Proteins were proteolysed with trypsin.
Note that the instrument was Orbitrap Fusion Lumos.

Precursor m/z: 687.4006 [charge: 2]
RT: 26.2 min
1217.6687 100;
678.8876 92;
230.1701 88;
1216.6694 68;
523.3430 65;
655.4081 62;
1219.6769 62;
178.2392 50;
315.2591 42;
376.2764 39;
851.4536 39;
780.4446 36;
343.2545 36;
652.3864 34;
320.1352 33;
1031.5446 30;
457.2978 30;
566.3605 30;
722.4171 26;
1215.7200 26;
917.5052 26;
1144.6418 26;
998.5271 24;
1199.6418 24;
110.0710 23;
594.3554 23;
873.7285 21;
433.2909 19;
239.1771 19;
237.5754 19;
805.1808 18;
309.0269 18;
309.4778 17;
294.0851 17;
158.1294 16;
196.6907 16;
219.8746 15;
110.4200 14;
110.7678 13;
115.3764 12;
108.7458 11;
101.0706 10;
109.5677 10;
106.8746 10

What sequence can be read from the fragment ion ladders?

Since the precursor at m/z 687.4006 has charge 2+, its neutral mass is 1372.787 Da.

Beginning at water plus a proton (19.018), read the y ions from the C-terminus:
y1 376.2764: +357.2586 = K(+229.16)
y2 523.3430: +147.0666 = F
y3 652.3864: +129.0434 = E
y4 780.4446: +128.0582 = Q
y5 917.5052: +137.0606 = H
y6 1031.5446: +114.0394 = N
Step from the last y ion to MH+: 342.25 = L/I with the terminal +229.16

b series, N-terminal residue first, counted from a proton (1.007):
b1 343.2545: +342.2472 = L/I with the terminal +229.16
b2 457.2978: +114.0433 = N
b3 594.3554: +137.0576 = H
b4 722.4171: +128.0617 = Q
b5 851.4536: +129.0365 = E
b6 998.5271: +147.0735 = F
Spacing between the final b ion and MH+ minus water: 357.26 = K(+229.16)

Match: (+229.16)-LNHQEFK(+229.16), calculated mass 1372.787 Da. Telling L from I takes more than these masses.

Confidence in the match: 0.99
Assigned peaks: 376.2764: y1, 523.3430: y2, 652.3864: y3, 780.4446: y4, 917.5052: y5, 1031.5446: y6, 343.2545: b1, 457.2978: b2, 594.3554: b3, 722.4171: b4, 851.4536: b5, 998.5271: b6, 315.2591: a1, 566.3605: a3, 678.8876: precursor-NH3^2+, 101.0706: Imm-Q, 110.0710: Imm-H, 230.1701: cleaved tag